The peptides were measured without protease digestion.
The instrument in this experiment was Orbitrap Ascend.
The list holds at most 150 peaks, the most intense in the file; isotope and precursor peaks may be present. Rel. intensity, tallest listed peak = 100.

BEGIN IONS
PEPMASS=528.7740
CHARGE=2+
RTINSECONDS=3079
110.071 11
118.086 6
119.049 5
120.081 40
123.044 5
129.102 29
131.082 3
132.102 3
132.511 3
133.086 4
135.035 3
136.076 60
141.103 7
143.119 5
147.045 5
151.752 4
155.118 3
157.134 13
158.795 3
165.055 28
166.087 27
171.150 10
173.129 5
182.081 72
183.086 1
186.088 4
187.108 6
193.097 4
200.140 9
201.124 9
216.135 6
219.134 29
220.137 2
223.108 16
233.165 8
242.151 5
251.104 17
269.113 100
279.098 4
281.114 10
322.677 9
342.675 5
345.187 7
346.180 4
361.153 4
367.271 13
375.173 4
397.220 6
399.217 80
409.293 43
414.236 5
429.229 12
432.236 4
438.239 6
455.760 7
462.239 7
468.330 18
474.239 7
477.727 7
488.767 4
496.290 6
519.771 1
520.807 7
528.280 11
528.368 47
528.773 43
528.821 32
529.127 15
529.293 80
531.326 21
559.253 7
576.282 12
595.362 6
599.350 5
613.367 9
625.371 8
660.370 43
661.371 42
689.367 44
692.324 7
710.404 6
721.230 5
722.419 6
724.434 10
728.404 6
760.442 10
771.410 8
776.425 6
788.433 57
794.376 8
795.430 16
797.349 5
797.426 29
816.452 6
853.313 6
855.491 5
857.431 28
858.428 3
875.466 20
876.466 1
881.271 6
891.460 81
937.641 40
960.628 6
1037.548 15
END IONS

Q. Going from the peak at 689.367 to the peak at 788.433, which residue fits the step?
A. The gap equals 99.066 and corresponds to valine (V), which has a residue mass of 99.068.

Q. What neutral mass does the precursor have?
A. Computed: 1055.533 Da. Method: (m/z − 1.00728) × 2.

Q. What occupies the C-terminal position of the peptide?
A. Y = tyrosine.

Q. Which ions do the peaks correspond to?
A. 182.081 y1, 269.113 y2, 216.135 b2, 462.239 b4, 576.282 b5, 689.367 b6, 345.187 b6 2+, 788.433 b7, 875.466 b8, 438.239 b8 2+, 251.104 y2-H2O, 223.108 b4-NH3 2+, 559.253 b5-NH3, 625.371 b6-CH4SO, 724.434 b7-CH4SO, 771.410 b7-NH3, 429.229 b8-H2O 2+, 661.371 a6, 760.442 a7, 519.771 prec-H2O 2+, 528.773 prec 2+, 361.153 internal VM[Oxidation]N, 375.173 internal M[Oxidation]NI, 414.236 internal NIVS, 474.239 internal VM[Oxidation]NI, 136.076 imm. Y, 183.086 y1 13C, 876.466 b8 13C

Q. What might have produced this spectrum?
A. SKVM[Oxidation]NIVSY
Match probability: 99%

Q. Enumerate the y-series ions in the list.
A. y1 and y2.

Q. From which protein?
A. Protein YIPF1 (YIPF1, Q9Y548), residues 188 to 196.